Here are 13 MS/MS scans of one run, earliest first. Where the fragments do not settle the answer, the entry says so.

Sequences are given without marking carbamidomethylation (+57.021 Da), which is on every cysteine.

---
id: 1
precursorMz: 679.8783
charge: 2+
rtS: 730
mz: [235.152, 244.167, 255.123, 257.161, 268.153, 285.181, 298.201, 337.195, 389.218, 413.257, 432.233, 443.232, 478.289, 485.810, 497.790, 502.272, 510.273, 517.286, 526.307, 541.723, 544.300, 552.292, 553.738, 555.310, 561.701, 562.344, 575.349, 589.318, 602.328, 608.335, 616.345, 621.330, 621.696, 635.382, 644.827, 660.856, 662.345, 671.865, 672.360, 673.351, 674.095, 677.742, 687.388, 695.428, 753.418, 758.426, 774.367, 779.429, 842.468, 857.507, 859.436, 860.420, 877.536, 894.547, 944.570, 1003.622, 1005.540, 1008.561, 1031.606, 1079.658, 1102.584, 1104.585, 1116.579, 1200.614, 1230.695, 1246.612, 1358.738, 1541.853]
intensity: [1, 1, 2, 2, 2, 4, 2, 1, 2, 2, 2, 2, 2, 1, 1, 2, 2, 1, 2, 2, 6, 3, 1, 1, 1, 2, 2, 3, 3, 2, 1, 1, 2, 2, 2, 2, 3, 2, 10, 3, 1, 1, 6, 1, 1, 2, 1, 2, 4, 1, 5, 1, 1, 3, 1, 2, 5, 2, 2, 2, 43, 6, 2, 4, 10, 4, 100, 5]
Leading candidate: AGKPYAVAVEEPK
P(correct): 0.99
Ion assignments: 244.167 (y2+), 257.161 (b3+), 337.195 (b4-NH3+), 502.272 (PYAVA internal), 517.286 (b5+), 672.360 (y6+), 687.388 (b7+), 753.418 (y7-H2O+), 758.426 (b8+), 842.468 (y8+), 857.507 (b9+), 1005.540 (y9+), 1102.584 (y10+), 1230.695 (y11+), 1358.738 (parent+)

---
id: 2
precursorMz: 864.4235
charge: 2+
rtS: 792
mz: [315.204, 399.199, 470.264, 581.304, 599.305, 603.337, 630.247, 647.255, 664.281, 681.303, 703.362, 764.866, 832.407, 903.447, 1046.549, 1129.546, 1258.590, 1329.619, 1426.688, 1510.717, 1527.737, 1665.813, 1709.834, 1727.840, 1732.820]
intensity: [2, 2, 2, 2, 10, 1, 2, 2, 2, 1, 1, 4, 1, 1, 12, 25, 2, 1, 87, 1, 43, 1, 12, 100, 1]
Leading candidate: TVTPAEPEAETSAEPAK
P(correct): 0.99
Ion assignments: 315.204 (y3+), 470.264 (b5+), 581.304 (b6-H2O+), 599.305 (b6+), 703.362 (y7+), 832.407 (y8+), 903.447 (y9+), 1129.546 (y11+), 1258.590 (y12+), 1329.619 (y13+), 1426.688 (y14+), 1510.717 (b15+), 1527.737 (y15+), 1727.840 (parent+)

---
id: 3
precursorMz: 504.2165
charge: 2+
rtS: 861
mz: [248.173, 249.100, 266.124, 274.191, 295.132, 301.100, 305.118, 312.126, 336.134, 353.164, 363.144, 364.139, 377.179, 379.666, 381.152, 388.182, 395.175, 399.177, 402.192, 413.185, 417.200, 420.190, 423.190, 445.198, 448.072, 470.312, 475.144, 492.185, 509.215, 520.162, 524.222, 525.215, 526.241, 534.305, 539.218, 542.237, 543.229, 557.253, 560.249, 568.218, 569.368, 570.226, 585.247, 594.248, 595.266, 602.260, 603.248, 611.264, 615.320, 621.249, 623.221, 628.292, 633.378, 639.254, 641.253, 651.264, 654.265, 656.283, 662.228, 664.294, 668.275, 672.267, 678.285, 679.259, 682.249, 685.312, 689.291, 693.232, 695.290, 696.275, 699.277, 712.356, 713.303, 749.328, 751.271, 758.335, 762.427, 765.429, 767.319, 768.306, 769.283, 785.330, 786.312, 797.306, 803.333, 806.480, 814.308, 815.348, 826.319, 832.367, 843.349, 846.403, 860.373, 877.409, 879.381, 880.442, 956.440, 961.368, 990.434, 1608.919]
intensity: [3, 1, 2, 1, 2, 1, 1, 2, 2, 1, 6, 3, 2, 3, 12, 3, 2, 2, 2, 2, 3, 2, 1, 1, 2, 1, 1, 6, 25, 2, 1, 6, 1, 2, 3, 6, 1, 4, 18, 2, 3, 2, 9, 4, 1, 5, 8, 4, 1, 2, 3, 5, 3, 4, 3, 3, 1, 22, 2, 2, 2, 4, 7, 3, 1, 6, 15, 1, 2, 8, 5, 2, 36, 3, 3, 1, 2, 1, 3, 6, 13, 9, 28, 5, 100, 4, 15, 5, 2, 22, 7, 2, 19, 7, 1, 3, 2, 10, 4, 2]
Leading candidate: GFNEHQFE
P(correct): 0.99
Ion assignments: 266.124 (HQ internal), 295.132 (y2+), 363.144 (NEH-H2O internal), 381.152 (NEH internal), 423.190 (y3+), 509.215 (NEHQ internal), 542.237 (y4-H2O+), 557.253 (a5+), 560.249 (y4+), 568.218 (b5-NH3+), 585.247 (b5+), 672.267 (y5-NH3+), 685.312 (a6+), 689.291 (y5+), 695.290 (b6-H2O+), 696.275 (b6-NH3+), 713.303 (b6+), 785.330 (y6-H2O+), 786.312 (y6-NH3+), 803.333 (y6+), 843.349 (b7-NH3+), 860.373 (b7+)

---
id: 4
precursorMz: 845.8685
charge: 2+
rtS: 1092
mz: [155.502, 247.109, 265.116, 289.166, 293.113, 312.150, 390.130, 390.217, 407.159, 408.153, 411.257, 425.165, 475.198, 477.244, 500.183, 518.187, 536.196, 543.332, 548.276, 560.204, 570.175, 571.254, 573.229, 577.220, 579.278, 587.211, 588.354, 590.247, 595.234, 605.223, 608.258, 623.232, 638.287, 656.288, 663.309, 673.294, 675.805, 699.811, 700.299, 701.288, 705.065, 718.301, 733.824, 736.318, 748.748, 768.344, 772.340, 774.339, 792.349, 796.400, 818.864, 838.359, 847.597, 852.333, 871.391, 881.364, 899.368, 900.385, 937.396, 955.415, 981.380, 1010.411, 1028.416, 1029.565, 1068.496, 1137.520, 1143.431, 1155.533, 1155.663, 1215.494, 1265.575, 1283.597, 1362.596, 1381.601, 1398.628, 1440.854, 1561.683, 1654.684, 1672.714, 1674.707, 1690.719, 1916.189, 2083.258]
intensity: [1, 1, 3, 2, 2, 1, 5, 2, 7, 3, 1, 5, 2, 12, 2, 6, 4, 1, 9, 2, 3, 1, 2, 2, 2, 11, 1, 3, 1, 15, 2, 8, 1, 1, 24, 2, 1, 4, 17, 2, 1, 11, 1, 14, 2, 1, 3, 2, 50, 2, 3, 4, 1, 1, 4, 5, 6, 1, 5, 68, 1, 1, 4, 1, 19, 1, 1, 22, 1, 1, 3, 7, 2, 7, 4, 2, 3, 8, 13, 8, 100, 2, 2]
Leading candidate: EYDQSLYEDASTNR
P(correct): 0.99
Ion assignments: 265.116 (a2+), 289.166 (y2+), 293.113 (b2+), 390.130 (b3-H2O+), 390.217 (y3+), 407.159 (YDQ internal), 477.244 (y4+), 518.187 (b4-H2O+), 536.196 (b4+), 548.276 (y5+), 595.234 (a5+), 605.223 (b5-H2O+), 623.232 (b5+), 663.309 (y6+), 699.811 (y12++), 718.301 (b6-H2O+), 736.318 (b6+), 772.340 (y13-H2O++), 774.339 (y7-H2O+), 792.349 (y7+), 871.391 (a7+), 881.364 (b7-H2O+), 899.368 (b7+), 937.396 (y8-H2O+), 955.415 (y8+), 1010.411 (b8-H2O+), 1028.416 (b8+), 1068.496 (y9+), 1137.520 (y10-H2O+), 1143.431 (b9+), 1155.533 (y10+), 1265.575 (y11-H2O+), 1283.597 (y11+), 1381.601 (y12-NH3+), 1398.628 (y12+), 1561.683 (y13+), 1690.719 (parent+)

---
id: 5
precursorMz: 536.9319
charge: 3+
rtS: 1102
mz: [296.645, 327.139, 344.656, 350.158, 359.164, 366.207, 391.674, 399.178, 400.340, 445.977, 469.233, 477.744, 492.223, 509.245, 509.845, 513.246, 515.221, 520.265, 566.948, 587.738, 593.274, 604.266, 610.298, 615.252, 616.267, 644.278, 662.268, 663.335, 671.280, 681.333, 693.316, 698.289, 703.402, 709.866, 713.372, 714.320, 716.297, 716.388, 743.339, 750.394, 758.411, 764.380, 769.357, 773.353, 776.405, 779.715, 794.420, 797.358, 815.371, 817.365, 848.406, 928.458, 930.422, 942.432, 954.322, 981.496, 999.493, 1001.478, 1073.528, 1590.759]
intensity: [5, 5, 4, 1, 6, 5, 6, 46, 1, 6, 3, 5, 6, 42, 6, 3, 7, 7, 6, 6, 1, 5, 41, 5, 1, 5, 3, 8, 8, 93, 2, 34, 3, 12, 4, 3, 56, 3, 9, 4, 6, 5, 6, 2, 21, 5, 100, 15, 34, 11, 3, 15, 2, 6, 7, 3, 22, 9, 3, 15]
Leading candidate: FHTNN(deam)TVLATGGYGR
P(correct): 0.50
Alternatives: FHTN(deam)NTVLATGGYGR - 0.40
Ion assignments, taking the likeliest candidate: 296.645 (y6-H2O++), 399.178 (b7-H2O++), 492.223 (y5-NH3+), 509.245 (y5+), 593.274 (y6-NH3+), 610.298 (y6+), 615.252 (b5+), 681.333 (y7+), 698.289 (b6-H2O+), 716.297 (b6+), 776.405 (y8-H2O+), 794.420 (y8+), 797.358 (b7-H2O+), 815.371 (b7+), 928.458 (b8+), 981.496 (b9-H2O+), 999.493 (b9+)

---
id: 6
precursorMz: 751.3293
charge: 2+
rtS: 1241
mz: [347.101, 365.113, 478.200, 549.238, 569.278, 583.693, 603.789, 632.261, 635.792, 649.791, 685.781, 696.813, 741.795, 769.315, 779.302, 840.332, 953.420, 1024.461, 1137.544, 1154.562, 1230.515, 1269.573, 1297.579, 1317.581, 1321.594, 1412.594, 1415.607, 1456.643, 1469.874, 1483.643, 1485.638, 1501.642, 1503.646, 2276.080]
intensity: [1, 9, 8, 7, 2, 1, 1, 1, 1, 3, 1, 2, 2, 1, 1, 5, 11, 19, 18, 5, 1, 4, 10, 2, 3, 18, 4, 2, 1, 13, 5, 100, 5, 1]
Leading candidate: SPSEACHALALCDA
P(correct): 0.99
Ion assignments: 347.101 (y3-H2O+), 365.113 (y3+), 478.200 (y4+), 549.238 (y5+), 569.278 (b11++), 840.332 (b8+), 953.420 (b9+), 1024.461 (b10+), 1137.544 (b11+), 1230.515 (y11+), 1269.573 (a12+), 1297.579 (b12+), 1317.581 (y12+), 1412.594 (b13+), 1501.642 (parent+)

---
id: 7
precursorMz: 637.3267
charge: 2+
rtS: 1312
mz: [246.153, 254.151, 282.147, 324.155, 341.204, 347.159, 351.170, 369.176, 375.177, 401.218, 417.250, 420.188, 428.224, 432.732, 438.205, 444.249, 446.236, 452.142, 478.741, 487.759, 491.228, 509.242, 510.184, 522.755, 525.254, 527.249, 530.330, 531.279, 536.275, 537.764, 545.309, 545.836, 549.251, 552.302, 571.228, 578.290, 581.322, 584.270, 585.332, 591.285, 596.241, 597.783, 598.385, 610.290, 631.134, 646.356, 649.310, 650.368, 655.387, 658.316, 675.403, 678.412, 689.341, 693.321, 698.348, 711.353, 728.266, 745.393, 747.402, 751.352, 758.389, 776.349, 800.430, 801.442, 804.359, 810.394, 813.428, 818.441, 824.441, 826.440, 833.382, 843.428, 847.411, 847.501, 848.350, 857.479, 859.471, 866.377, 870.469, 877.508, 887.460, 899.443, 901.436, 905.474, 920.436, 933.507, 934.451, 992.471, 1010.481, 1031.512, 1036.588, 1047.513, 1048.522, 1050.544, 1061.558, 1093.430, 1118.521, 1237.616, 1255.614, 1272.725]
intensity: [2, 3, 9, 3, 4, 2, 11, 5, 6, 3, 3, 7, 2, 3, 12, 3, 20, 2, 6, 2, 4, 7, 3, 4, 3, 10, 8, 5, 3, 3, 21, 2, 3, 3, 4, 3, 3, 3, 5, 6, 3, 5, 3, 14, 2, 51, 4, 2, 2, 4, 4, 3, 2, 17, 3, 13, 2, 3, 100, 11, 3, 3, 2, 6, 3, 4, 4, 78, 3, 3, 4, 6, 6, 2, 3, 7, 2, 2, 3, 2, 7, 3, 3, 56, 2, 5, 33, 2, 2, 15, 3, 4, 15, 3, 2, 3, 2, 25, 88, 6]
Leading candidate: EIGS(-h2o)SATTVAEAR
P(correct): 0.85
Ion assignments: 246.153 (y2+), 282.147 (b3-H2O+), 351.170 (b4-H2O+), 369.176 (b4+), 428.224 (y4-H2O+), 438.205 (b5-H2O+), 446.236 (y4+), 478.741 (y10-H2O++), 509.242 (b6-H2O+), 527.249 (b6+), 545.309 (y5+), 610.290 (b7-H2O+), 646.356 (y6+), 747.402 (y7+), 800.430 (y8-H2O+), 810.394 (b9-H2O+), 818.441 (y8+), 887.460 (y9-H2O+), 899.443 (b10+), 905.474 (y9+), 1010.481 (b11-H2O+), 1031.512 (y11+)

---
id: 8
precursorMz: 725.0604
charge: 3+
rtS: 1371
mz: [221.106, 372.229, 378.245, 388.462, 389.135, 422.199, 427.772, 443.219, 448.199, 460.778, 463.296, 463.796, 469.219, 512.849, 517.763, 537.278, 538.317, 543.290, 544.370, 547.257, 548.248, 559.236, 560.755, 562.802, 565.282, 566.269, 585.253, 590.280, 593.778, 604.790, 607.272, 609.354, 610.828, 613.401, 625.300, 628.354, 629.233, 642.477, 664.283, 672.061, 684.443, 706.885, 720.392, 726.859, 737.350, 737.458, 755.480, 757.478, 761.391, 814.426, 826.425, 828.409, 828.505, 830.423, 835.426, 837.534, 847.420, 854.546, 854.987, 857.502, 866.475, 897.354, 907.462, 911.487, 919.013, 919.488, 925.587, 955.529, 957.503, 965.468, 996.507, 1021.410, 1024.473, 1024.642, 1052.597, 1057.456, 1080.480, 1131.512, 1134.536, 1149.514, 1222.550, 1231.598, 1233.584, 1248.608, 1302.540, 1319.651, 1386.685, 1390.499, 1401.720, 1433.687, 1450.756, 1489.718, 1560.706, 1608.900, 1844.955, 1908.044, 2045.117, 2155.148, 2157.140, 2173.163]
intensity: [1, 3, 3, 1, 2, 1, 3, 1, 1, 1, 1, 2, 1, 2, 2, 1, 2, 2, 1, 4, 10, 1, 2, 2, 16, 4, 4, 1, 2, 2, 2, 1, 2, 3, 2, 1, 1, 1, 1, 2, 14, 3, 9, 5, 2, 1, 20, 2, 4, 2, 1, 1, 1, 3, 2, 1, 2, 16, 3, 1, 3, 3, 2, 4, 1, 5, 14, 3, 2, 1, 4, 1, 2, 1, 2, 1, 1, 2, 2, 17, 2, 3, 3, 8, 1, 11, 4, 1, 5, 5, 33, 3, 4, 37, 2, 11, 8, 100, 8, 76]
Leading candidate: QHAEVPVSADDVAVAAIKPQK
P(correct): 0.99
Ion assignments: 372.229 (y3+), 378.245 (y7++), 427.772 (y8++), 448.199 (b4-H2O+), 463.296 (y9++), 537.278 (a5+), 547.257 (b5-H2O+), 548.248 (b5-NH3+), 565.282 (b5+), 585.253 (PVSADD internal), 613.401 (y5+), 684.443 (y6+), 706.885 (y14++), 755.480 (y7+), 761.391 (b7+), 828.409 (b17-H2O++), 830.423 (b8-H2O+), 837.534 (y8-NH3+), 854.546 (y8+), 919.013 (y18++), 925.587 (y9+), 1024.642 (y10+), 1131.512 (b11-H2O+), 1149.514 (b11+), 1248.608 (b12+), 1489.718 (b15+), 1608.900 (y16+), 1908.044 (y19+), 2045.117 (y20+), 2173.163 (parent+)

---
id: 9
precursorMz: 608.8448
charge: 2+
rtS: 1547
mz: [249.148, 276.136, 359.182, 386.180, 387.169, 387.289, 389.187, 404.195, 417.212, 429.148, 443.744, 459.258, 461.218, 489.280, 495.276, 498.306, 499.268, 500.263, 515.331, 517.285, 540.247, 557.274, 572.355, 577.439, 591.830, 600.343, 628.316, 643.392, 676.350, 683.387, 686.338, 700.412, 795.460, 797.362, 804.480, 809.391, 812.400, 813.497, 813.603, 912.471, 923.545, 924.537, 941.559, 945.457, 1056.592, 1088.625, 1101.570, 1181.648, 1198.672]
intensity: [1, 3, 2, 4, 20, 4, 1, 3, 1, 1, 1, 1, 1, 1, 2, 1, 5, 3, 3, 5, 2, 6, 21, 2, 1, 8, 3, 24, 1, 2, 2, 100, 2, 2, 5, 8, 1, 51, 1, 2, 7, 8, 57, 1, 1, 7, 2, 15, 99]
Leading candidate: QFQLGAGQVIR
P(correct): 0.99
Ion assignments: 276.136 (b2+), 386.180 (b3-H2O+), 387.169 (b3-NH3+), 404.195 (b3+), 498.306 (y4-NH3+), 499.268 (b4-H2O+), 515.331 (y4+), 517.285 (b4+), 557.274 (b5-NH3+), 572.355 (y5+), 628.316 (b6-NH3+), 643.392 (y6+), 683.387 (y7-NH3+), 700.412 (y7+), 813.497 (y8+), 912.471 (b9-NH3+), 924.537 (y9-NH3+), 941.559 (y9+), 1088.625 (y10+)

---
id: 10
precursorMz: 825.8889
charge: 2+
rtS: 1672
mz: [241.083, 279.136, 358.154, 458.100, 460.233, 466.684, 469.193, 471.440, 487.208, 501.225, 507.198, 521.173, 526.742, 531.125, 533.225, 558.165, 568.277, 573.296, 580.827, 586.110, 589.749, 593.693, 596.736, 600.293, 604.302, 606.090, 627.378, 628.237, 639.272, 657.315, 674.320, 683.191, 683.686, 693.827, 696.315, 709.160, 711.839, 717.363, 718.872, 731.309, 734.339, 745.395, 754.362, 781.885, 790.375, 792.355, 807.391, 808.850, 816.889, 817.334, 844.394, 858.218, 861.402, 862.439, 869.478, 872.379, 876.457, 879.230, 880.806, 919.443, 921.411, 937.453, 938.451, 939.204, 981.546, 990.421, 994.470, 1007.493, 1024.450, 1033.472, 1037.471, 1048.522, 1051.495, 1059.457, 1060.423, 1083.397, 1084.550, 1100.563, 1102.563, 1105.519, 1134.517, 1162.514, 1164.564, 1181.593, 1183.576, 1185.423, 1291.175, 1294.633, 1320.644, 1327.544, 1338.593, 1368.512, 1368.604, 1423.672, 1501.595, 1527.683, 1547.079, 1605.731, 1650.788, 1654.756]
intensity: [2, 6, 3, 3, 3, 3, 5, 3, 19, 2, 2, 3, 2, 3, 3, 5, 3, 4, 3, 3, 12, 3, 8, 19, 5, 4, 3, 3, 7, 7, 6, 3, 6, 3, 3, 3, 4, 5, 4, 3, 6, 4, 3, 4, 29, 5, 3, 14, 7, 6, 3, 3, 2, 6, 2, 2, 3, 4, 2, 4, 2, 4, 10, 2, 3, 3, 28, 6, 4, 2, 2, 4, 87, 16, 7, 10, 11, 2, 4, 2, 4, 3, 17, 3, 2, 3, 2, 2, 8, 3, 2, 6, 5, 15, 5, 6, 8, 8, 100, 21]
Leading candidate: EVEEIGGFGQ(deam)MTQPK
P(correct): 0.45
Alternatives: EVEEIGGFGQMTQ(deam)PK - 0.45
Ion assignments, taking the likeliest candidate: 358.154 (b3+), 469.193 (b4-H2O+), 487.208 (b4+), 600.293 (b5+), 604.302 (y5+), 657.315 (b6+), 696.315 (b7-H2O+), 711.839 (y13++), 790.375 (y7+), 816.889 (parent-H2O++), 861.402 (b8+), 919.443 (y8-H2O+), 937.453 (y8+), 994.470 (y9+), 1033.472 (y10-H2O+), 1051.495 (y10+), 1164.564 (y11+)

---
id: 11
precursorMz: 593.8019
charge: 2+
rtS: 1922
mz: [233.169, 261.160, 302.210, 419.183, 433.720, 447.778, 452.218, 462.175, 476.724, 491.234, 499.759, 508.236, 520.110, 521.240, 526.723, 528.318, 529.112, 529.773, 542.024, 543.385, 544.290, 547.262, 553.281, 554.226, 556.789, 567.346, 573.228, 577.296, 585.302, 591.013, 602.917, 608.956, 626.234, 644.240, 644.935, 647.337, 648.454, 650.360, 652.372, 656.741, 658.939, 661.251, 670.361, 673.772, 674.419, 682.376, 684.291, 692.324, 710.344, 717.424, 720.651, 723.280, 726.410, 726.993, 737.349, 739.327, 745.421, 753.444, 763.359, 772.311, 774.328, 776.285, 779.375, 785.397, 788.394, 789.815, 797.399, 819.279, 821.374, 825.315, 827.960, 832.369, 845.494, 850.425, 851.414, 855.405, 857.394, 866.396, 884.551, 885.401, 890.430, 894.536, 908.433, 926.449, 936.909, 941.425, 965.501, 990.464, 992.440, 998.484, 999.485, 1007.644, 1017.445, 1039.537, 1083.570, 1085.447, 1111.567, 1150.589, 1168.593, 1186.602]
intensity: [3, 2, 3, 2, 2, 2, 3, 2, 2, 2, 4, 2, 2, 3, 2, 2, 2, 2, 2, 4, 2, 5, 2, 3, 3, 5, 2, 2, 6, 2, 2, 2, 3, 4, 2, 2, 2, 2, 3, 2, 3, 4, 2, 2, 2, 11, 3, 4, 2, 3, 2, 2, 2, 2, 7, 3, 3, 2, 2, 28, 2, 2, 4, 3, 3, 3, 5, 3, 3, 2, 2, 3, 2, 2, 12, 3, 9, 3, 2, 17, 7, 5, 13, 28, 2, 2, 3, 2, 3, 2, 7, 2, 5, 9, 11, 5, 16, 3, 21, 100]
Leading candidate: FIEDDKILLG and an aluminium ion in place of three protons (+23.958 Da), position not fixed by the fragments
P(correct): 0.90
Ion assignments: 233.169 (a2+), 261.160 (b2+), 302.210 (y3+), 491.234 (b8-NH3++), 543.385 (y5+), 682.376 (y6+), 772.311 (b6+), 797.399 (y7+), 885.401 (b7+), 908.433 (y8-H2O+), 926.449 (y8+), 998.484 (b8+), 1039.537 (y9+), 1083.570 (a9+), 1111.567 (b9+), 1186.602 (parent+)

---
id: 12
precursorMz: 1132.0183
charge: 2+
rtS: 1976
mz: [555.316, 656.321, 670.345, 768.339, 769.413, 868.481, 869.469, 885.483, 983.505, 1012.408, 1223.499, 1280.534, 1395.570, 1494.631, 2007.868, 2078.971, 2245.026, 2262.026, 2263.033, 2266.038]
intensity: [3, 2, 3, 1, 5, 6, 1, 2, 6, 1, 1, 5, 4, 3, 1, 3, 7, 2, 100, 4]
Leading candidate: AIAADIDVVDGPNDEGEMFER
P(correct): 0.90
Ion assignments: 555.316 (b6+), 670.345 (b7+), 768.339 (y6+), 769.413 (b8+), 868.481 (b9+), 983.505 (b10+), 1012.408 (y8+), 1223.499 (y10+), 1280.534 (y11+), 1494.631 (y13+), 2007.868 (y18+), 2263.033 (parent+)

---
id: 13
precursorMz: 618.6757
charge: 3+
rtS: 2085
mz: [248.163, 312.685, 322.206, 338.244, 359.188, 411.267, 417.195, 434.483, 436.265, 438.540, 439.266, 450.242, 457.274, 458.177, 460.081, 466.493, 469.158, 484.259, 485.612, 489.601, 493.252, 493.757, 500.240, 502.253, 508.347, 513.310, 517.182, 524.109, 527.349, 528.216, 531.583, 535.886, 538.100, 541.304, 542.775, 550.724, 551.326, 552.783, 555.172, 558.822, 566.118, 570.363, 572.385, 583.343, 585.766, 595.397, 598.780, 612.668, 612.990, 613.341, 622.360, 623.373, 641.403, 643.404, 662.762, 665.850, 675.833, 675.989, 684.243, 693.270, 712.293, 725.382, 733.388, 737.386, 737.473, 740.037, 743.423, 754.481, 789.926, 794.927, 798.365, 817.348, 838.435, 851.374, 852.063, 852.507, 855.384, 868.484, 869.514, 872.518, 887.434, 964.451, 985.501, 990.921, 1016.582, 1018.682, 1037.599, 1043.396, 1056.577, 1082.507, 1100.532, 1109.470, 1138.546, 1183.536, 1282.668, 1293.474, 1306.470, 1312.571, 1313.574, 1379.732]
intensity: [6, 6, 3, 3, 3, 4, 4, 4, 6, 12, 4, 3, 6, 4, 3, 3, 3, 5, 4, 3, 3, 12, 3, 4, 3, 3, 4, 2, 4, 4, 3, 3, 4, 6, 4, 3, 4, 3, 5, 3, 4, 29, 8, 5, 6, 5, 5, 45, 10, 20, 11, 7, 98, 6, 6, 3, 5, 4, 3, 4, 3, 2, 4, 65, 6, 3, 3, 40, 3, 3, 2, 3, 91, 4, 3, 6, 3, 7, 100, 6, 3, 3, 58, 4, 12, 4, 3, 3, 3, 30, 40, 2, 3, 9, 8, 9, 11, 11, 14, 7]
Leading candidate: KLNTLAIDFTN(deam)NFITK
P(correct): 0.95
Alternatives: KLNTLAIDFTNN(deam)FITK - 0.05
Ion assignments, taking the likeliest candidate: 248.163 (y2+), 439.266 (b4-H2O+), 457.274 (b4+), 493.252 (y8++), 570.363 (b5+), 612.668 (parent-H2O+++), 612.990 (parent-NH3+++), 622.360 (y5+), 641.403 (b6+), 737.386 (y6+), 754.481 (b7+), 794.927 (b14-H2O++), 838.435 (y7+), 869.514 (b8+), 985.501 (y8+), 1016.582 (b9+), 1082.507 (y9-H2O+), 1100.532 (y9+), 1379.732 (y12-H2O+)

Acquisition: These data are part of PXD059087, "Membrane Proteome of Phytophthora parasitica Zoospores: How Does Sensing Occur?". Source species: Phytophthora nicotianae. Sample conditions: material: zoospore flagella membrane fraction; time: zoospore stage; medium: V8 liquid medium, then 2% water agar for 7 days, zoospores released in water; extract: membrane-enriched (Mem-PER), SDS-PAGE gel band in-gel tryptic digest. Protein digestion was performed with trypsin. Measured on timsTOF Pro.